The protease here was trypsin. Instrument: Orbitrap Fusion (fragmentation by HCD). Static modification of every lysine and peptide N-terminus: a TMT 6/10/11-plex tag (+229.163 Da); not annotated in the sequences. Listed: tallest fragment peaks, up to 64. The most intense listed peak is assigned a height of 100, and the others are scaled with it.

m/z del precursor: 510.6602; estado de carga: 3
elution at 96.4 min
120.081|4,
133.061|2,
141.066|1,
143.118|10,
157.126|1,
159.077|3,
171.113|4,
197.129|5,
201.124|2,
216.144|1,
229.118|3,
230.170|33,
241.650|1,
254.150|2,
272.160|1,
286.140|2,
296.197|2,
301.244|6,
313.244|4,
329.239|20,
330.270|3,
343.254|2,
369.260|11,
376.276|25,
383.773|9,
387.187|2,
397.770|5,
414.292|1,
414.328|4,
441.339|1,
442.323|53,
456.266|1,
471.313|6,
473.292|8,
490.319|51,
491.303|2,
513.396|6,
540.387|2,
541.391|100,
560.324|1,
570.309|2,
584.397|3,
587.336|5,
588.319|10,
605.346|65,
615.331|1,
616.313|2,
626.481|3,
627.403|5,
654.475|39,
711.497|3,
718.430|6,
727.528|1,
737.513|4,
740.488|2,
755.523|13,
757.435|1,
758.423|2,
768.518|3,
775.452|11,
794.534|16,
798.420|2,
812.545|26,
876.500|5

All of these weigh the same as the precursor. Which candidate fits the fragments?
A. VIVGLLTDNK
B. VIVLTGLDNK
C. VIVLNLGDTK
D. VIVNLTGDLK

Select B (VIVLTGLDNK).

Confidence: 99%
Interpreted peaks: [(376.276, "y1 +K"), (490.319, "y2 +N"), (605.346, "y3 +D"), (718.430, "y4 +L"), (775.452, "y5 +G"), (876.500, "y6 +T"), (329.239, "b1 +V"), (442.323, "b2 +I"), (541.391, "b3 +V"), (654.475, "b4 +L"), (755.523, "b5 +T"), (812.545, "b6 +G"), (473.292, "y2-NH3"), (587.336, "y3-H2O"), (588.319, "y3-NH3"), (757.435, "y5-H2O"), (758.423, "y5-NH3"), (737.513, "b5-H2O"), (794.534, "b6-H2O"), (301.244, "a1"), (414.328, "a2"), (513.396, "a3"), (626.481, "a4"), (727.528, "a5"), (141.066, "int(TG-H2O)"), (143.118, "int(GL-CO)"), (159.077, "int(TG)"), (171.113, "int(GL)"), (201.124, "int(LD-CO)"), (229.118, "int(LD)"), (254.150, "int(LTG-H2O)"), (272.160, "int(LTG)"), (286.140, "int(GLD)"), (387.187, "int(TGLD)"), (230.170, "cleaved tag")]